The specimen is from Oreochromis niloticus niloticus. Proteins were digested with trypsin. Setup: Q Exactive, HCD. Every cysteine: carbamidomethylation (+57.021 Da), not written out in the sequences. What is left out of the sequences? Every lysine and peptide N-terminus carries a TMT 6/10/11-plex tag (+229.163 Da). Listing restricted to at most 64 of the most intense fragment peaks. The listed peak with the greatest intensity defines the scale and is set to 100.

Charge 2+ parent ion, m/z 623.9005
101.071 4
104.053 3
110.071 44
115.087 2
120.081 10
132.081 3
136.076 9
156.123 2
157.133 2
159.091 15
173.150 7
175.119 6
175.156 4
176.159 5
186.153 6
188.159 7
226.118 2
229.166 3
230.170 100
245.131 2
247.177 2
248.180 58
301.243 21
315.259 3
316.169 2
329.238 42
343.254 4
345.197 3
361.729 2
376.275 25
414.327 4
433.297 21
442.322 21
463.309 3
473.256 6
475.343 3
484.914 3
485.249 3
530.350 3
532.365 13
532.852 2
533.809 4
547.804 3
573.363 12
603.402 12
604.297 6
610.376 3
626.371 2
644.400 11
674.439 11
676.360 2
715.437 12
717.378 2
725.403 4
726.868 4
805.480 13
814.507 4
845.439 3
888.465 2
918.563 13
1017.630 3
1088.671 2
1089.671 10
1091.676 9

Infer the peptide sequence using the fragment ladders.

Precursor m/z 623.9005, charge 2+, neutral mass 1245.786 Da.

The y-ion series, read from the C-terminus, with a start of 19.018 (water plus a proton):
y1 376.275: +357.257 = K(+229.16)
y2 433.297: +57.022 = G
y3 532.365: +99.068 = V
y4 603.402: +71.037 = A
y5 674.439: +71.037 = A
y6 805.480: +131.041 = M
y7 918.563: +113.083 = L/I
Between the last y ion and the whole peptide (MH+): 328.23 = V with the terminal +229.16

b ions read from the N-terminal end; the starting point is a proton (1.007):
b1 329.238: +328.231 = V with the terminal +229.16
b2 442.322: +113.084 = L/I
b3 573.363: +131.041 = M
b4 644.400: +71.037 = A
b5 715.437: +71.037 = A
b6 814.507: +99.070 = V
Spacing between the final b ion and MH+ minus water: 414.28 = possibly G + K(+229.16)

The matching peptide is VIMAAVGK; 1245.788 Da is its calculated mass. The masses do not tell L from I, so that choice is not read from the ladders.

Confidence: 99%
Explained peaks:
- immonium M, 104.053
- cleaved tag, 230.170
- a1, 301.243
- int(IMA), 316.169
- b1, 329.238
- y1, 376.275
- a2, 414.327
- y2, 433.297
- b2, 442.322
- y3, 532.365
- b3, 573.363
- y4, 603.402
- b4, 644.400
- y5, 674.439
- b5, 715.437
- y6, 805.480
- b6, 814.507
- y7, 918.563